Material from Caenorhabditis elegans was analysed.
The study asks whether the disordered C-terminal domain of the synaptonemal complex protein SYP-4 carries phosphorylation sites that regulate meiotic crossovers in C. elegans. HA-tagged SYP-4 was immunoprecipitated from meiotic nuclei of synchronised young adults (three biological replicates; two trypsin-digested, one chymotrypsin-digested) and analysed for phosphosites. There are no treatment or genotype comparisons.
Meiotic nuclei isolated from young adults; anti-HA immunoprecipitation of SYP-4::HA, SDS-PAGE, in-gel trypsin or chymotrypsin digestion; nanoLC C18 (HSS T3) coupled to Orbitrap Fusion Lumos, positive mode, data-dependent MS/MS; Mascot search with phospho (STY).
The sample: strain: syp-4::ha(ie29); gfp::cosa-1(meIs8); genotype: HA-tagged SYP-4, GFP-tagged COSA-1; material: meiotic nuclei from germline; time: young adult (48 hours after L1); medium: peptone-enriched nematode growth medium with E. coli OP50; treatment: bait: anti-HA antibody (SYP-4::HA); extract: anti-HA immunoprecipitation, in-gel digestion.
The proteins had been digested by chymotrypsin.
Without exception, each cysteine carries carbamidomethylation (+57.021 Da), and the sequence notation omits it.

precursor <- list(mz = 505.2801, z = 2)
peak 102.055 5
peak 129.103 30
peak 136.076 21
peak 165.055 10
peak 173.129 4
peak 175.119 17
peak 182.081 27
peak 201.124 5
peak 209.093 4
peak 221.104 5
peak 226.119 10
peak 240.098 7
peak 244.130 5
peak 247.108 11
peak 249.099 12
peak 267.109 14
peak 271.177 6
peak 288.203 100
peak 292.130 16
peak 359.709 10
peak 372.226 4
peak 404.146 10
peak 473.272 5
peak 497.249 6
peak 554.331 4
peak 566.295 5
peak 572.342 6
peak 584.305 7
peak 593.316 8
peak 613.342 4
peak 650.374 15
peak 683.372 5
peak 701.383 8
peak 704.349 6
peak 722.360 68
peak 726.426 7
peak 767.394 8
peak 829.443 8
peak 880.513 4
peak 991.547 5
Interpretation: EHIRADIR (prob. 99%)
Mods: none; Molecular formula: C42H72N16O13; Calculated monoisotopic mass: 1008.5465 Da; Precursor mass error: -0.8 ppm; Share of listed intensity explained: 47%; Backbone bonds with an ion: 4 of 7; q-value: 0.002; Neutral mass: 1008.546 Da; Cleavage: one end was not made by the enzyme
Marked peaks: a(1) = 102.055; y(1) = 175.119; b(2)-H2O = 249.099; b(2) = 267.109; y(2)-NH3 = 271.177; y(2) = 288.203; y(5)-NH3 = 613.342; b(6)-H2O = 704.349; b(6) = 722.360; y(6)-NH3 = 726.426; y(7) = 880.513